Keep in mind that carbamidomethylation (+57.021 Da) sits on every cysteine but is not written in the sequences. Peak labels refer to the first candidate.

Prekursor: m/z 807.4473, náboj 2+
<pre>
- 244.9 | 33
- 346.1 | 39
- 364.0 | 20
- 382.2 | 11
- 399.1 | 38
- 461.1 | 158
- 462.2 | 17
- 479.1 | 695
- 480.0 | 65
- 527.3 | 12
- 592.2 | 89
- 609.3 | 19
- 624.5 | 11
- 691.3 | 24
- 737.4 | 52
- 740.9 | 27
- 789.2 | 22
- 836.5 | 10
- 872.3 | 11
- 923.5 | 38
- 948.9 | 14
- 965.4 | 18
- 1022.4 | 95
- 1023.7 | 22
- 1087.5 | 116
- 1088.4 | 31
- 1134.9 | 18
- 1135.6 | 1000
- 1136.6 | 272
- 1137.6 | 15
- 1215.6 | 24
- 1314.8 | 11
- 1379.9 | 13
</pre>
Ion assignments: {"y4+": 479.1, "y5+": 592.2, "y6+": 691.3, "y10+": 1087.5, "b4+": 399.1, "b9+": 923.5, "b10+": 1022.4, "b11+": 1135.6, "b14++": 740.9, "y3-H2O+": 364.0, "y4-H2O+": 461.1, "y4-H2O+ M+1": 462.2, "y4+ M+1": 480.0, "y10+ M+1": 1088.4, "b11+ M+1": 1136.6}
Peptide call: GIEVKPGEIVIPFTD
Posterior probability: 99%
Mods: none | Explained intensity: 88% | Backbone bonds with an ion: 6 of 14 | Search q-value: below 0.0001 | Protein match: Uncharacterized lipoprotein YceB (yceB, P0AB26) | Residues: 172-186 | Protein's organism: Escherichia coli | Neutral mass: 1612.880 Da

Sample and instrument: Sample source (organism): Escherichia coli. The sample: material: cells. Proteins were subjected to digestion with trypsin. Acquired on LTQ Orbitrap Elite with CID. Low-resolution MS/MS; allow 0.5 m/z on fragment masses.